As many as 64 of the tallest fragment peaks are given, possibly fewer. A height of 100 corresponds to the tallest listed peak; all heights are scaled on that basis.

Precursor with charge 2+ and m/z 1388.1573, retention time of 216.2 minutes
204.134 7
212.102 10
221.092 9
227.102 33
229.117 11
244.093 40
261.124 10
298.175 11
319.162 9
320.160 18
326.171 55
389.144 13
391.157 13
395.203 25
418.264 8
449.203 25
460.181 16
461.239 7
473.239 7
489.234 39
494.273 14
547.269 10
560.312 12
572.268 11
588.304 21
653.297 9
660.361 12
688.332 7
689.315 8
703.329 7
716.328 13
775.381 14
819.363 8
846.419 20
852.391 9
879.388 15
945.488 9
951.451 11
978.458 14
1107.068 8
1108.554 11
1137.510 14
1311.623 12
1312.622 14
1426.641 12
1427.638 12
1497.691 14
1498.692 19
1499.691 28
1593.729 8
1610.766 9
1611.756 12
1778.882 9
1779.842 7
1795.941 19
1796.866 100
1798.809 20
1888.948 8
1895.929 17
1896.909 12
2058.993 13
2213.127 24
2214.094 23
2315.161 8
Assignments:
y2	204.134
VPT internal	298.175
y3	319.162
PEV internal	326.171
N(+0.98)YVA internal	449.203
YVPT internal	461.239
FPEV internal	473.239
PEVY internal	489.234
y5	547.269
PEVYV internal	588.304
y6	660.361
PTVFEN(+0.98) internal	689.315
y7	775.381
y8	846.419
y9	945.488
y10	1108.554
y13	1499.691
y16-NH3	1779.842
y16	1796.866
y17	1895.929
y18	2058.993
Sequence: DEFPEVYVPTVFEN(+0.98)YVADIEVDGK
Confidence: strong
Alternative assignments: none
Monoisotopic mass: 2774.2851 Da; Precursor error: +5.4 ppm; Matched intensity: 42%; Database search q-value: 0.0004; From protein: Ras homolog family member B (RHOB, A0A674GYT3); Protein positions: 28-51; Measured neutral mass: 2774.300 Da; Residues the ladder does not order: D1-V6, P9-V11, F12-N14, E20-V21, G23-K24

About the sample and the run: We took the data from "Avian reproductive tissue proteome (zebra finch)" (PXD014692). This sample is of Taeniopygia guttata origin. Experimental condition: run type: fraction series; extract: RIPA buffer protein extract, SDS-PAGE in-gel tryptic digest. The digestion used trypsin. The instrument was Q Exactive, and the fragmentation method was HCD.